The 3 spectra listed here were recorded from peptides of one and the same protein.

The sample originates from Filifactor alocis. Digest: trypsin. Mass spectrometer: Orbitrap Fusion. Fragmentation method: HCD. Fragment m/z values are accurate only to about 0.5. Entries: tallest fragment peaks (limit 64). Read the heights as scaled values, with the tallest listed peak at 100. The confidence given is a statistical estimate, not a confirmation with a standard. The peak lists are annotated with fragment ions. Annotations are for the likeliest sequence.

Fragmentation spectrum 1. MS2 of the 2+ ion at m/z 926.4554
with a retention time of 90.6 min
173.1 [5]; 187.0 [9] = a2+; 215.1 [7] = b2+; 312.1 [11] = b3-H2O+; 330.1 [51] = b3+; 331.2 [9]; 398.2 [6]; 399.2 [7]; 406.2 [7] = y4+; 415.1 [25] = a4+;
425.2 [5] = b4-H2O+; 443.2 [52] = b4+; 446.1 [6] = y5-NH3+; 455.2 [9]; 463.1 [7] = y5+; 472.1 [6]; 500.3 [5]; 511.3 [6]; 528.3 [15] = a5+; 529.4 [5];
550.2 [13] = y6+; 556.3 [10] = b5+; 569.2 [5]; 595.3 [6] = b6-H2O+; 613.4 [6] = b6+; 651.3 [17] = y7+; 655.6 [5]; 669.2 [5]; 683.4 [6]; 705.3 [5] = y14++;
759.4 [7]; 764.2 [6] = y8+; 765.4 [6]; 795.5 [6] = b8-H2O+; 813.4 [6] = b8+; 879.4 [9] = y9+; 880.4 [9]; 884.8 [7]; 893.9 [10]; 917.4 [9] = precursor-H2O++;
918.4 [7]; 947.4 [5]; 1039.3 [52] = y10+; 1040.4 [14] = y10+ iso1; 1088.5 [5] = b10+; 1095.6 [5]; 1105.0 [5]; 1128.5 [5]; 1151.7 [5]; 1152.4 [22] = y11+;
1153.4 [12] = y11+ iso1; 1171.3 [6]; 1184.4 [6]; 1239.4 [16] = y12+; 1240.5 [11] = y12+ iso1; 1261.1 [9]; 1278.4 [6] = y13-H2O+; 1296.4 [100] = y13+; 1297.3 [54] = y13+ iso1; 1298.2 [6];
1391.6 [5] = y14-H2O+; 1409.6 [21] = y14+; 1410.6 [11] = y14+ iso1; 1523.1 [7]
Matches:
1) LTDLIGSLC[Carbamidomethyl]DLTSGSGDK - very high, 99%

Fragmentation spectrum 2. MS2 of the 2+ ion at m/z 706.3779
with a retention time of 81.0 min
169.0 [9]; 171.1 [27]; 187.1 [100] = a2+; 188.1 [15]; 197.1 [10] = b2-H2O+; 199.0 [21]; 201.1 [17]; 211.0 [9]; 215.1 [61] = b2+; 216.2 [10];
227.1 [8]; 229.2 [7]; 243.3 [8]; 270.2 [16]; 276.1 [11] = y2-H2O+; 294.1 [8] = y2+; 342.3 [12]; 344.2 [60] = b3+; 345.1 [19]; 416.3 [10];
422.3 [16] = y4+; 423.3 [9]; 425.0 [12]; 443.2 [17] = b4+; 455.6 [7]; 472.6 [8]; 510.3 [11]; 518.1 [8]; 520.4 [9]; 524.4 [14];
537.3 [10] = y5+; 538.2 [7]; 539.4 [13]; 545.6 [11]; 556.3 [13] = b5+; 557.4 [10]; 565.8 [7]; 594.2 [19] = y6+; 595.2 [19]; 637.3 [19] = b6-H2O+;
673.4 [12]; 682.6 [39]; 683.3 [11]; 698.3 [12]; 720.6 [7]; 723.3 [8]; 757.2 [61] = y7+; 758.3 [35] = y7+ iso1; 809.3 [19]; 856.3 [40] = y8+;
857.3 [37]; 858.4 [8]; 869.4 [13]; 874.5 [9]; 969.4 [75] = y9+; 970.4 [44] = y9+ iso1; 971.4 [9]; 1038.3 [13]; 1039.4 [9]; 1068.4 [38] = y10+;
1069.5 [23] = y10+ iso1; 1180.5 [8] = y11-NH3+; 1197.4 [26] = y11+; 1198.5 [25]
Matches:
1) TLEVLVYGDGAFK - very high, 99%

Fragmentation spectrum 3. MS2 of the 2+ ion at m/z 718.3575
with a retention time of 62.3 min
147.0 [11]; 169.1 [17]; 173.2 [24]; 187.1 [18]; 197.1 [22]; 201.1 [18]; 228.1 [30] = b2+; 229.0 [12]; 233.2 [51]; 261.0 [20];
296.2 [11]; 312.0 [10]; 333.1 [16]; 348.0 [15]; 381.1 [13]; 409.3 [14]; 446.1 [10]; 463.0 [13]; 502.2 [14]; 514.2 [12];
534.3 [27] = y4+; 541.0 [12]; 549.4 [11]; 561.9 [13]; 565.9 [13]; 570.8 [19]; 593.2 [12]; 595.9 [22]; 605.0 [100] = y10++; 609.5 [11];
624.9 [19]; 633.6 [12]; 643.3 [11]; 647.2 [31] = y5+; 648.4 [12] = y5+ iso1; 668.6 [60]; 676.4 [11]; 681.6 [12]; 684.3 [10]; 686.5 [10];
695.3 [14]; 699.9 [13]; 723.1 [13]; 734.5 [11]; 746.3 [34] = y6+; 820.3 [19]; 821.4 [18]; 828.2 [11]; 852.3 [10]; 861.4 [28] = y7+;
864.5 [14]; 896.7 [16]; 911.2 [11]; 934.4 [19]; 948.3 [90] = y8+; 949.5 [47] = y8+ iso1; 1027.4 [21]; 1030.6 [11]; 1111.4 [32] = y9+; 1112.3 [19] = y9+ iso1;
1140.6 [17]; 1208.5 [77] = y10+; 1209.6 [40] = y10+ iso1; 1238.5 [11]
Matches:
1) INPYSDVLTEER - very high, 99%

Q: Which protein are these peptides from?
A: Coenzyme F420:L-glutamate ligase-like domain-containing protein (HMPREF0389_00472, D6GSB5).

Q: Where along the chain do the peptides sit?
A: INPYSDVLTEER (133-144), TLEVLVYGDGAFK (275-287), LTDLIGSLCDLTSGSGDK (363-380).

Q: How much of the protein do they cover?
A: Out of 396 residues, 43; that is 11%.